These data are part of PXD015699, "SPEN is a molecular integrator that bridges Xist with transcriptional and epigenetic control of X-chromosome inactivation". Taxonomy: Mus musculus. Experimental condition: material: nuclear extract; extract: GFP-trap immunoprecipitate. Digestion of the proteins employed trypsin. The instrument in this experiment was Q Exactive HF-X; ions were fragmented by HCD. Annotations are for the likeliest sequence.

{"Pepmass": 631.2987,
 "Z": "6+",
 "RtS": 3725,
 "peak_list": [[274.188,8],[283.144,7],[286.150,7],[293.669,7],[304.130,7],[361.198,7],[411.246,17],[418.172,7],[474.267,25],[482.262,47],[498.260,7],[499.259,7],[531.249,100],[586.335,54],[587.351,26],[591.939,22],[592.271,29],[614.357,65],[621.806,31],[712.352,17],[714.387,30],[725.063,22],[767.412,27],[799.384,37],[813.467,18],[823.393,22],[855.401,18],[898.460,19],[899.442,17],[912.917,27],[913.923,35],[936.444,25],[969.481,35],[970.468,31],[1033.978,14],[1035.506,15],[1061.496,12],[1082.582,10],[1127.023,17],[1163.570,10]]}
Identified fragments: 411.246 -> y3, 712.352 -> y5, 799.384 -> y6, 936.444 -> y7, 1035.506 -> y8, 1163.570 -> y9, 855.401 -> y14++, 912.917 -> y15++, 1033.978 -> y17++, 1127.023 -> y18++, 823.393 -> y20+++, 418.172 -> b5-H2O
Plausible peptides:
1. GGSSFYTLTSSNISKWELDDSSEKQVHSWDVHR [90%]
Mods: none | Formula: C165H244N46O57 | Calculated monoisotopic mass: 3781.7608 Da | Error: -3.2 ppm | Share of listed intensity explained: 24% | Backbone bonds with an ion: 11 of 32 | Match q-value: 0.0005 | Protein match: Nuclear pore complex protein Nup133 (Nup133, Q8R0G9) | Position in protein: 281-313 | Precursor neutral mass: 3781.749 Da